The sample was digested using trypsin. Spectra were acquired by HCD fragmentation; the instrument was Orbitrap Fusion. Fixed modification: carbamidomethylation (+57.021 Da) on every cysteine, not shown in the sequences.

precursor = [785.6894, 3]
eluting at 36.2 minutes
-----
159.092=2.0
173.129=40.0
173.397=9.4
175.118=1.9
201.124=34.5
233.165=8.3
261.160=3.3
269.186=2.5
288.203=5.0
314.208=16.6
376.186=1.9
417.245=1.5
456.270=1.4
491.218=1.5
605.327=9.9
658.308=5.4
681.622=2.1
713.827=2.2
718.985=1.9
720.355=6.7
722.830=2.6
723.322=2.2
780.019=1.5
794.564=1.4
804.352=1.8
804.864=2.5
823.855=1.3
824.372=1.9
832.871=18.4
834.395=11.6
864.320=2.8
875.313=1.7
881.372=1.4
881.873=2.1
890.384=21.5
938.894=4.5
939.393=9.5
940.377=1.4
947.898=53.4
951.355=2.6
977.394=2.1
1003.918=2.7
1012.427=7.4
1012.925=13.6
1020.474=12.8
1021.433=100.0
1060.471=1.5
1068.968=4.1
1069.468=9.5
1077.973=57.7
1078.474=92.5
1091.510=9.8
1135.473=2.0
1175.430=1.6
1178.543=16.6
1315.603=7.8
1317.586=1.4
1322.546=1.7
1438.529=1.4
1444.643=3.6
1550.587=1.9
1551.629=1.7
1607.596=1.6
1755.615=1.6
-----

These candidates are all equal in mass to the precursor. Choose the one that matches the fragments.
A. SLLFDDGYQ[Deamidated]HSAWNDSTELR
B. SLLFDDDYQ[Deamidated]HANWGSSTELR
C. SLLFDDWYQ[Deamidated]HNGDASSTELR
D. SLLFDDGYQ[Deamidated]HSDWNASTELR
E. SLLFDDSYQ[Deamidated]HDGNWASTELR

Option A.

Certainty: confident, 99%
Labelled peaks: 175.118 is y1; 288.203 is y2; 417.245 is y3; 605.327 is y5; 720.355 is y6; 834.395 is y7; 1020.474 is y8; 1091.510 is y9; 1178.543 is y10; 1315.603 is y11; 658.308 is y11++; 1444.643 is y12; 722.830 is y12++; 804.352 is y13++; 832.871 is y14++; 890.384 is y15++; 947.898 is y16++; 1021.433 is y17++; 1077.973 is y18++; 718.985 is y18+++; 201.124 is b2; 314.208 is b3; 713.827 is y12-H2O++; 823.855 is y14-H2O++; 881.372 is y15-H2O++; 881.873 is y15-NH3++; 938.894 is y16-H2O++; 939.393 is y16-NH3++; 1012.427 is y17-H2O++; 1012.925 is y17-NH3++; 1068.968 is y18-H2O++; 1069.468 is y18-NH3++; 1317.586 is b12-H2O; 173.129 is a2; 780.019 is precursor-NH3+++; 233.165 is internal-LF-CO; 261.160 is internal-LF; 376.186 is internal-LFD; 159.092 is immonium W; 1078.474 is y18++ isotope